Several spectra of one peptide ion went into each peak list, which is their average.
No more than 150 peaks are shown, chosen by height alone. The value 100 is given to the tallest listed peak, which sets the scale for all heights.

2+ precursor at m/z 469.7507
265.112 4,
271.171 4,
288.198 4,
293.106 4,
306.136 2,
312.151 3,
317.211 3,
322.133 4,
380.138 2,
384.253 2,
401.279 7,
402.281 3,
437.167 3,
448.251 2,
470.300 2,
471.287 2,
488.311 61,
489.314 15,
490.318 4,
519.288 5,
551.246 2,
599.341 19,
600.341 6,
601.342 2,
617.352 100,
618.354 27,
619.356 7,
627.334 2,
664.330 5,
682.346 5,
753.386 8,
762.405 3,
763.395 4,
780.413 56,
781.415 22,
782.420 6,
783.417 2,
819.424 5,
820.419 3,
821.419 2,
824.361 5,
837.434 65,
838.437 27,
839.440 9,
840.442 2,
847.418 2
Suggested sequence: TGYESLLR 0.99
Modifications: none
Elemental formula: C41H67N11O14
Matched intensity: 90%
Peak assignments: 288.198 = y2+; 401.279 = y3+; 488.311 = y4+; 617.352 = y5+; 780.413 = y6+; 837.434 = y7+; 322.133 = b3+; 271.171 = y2-NH3+; 384.253 = y3-NH3+; 470.300 = y4-H2O+; 599.341 = y5-H2O+; 762.405 = y6-H2O+; 819.424 = y7-H2O+; 265.112 = internal YE-CO; 293.106 = internal YE; 380.138 = internal YES; 402.281 = y3+ isotope; 489.314 = y4+ isotope; 490.318 = y4+ 2nd isotope; 600.341 = y5-H2O+ isotope; 601.342 = y5-H2O+ 2nd isotope; 618.354 = y5+ isotope; 619.356 = y5+ 2nd isotope; 781.415 = y6+ isotope; 782.420 = y6+ 2nd isotope; 783.417 = y6+ 3rd isotope; 820.419 = y7-H2O+ isotope; 821.419 = y7-H2O+ 2nd isotope; 838.437 = y7+ isotope; 839.440 = y7+ 2nd isotope; 840.442 = y7+ 3rd isotope

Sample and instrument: Sample origin: Zea mays. Precursors were fragmented using CID.